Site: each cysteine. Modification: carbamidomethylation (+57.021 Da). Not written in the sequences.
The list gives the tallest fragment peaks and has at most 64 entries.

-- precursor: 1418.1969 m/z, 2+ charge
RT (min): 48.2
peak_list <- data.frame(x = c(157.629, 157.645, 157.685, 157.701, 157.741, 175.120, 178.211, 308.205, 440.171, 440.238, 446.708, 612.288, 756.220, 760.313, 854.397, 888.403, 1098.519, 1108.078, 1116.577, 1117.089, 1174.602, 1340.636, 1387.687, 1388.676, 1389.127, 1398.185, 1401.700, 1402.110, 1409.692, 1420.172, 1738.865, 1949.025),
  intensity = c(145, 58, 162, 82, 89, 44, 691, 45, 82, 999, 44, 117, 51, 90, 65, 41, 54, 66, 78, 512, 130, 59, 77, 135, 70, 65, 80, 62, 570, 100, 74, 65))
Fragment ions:
* 175.120 = y1
* 440.238 = y4
* 612.288 = y6
* 854.397 = y8
* 1116.577 = y20^2
* 760.313 = b7
* 1098.519 = b10
* 1108.078 = y20-NH3^2
* 1409.692 = p-NH3^2
Candidate sequences:
* SGQSEDRQPLPGQQMTLKIEGDHGAR - 0.90
Mods: none; Chemical formula: C116H191N39O42S; Precursor mass error: +2.2 ppm; Intensity explained: 42%; Backbone bonds with an ion: 7 of 25; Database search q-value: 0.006

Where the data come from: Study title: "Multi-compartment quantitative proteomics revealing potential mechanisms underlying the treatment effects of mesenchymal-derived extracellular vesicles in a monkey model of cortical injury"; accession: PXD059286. Taxon: Macaca mulatta. Aged female rhesus monkeys received a cortical injury to the hand area of primary motor cortex and were given intravenous vehicle (PBS) or mesenchymal stromal cell-derived extracellular vesicles; brain tissue, CSF and plasma proteomes were profiled over time. These runs are depleted plasma collected 14 days after injury, before the second infusion, from six monkeys. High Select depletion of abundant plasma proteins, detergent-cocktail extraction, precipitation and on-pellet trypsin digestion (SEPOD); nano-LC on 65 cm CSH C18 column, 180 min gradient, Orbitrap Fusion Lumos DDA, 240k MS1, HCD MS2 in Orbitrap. Recorded for this sample: material: depleted plasma; health: cortical injury of primary motor cortex; time: 14 days after injury (before second infusion). Digestion: trypsin. Mass spectrometer: Orbitrap Fusion Lumos. Fragmentation method: HCD.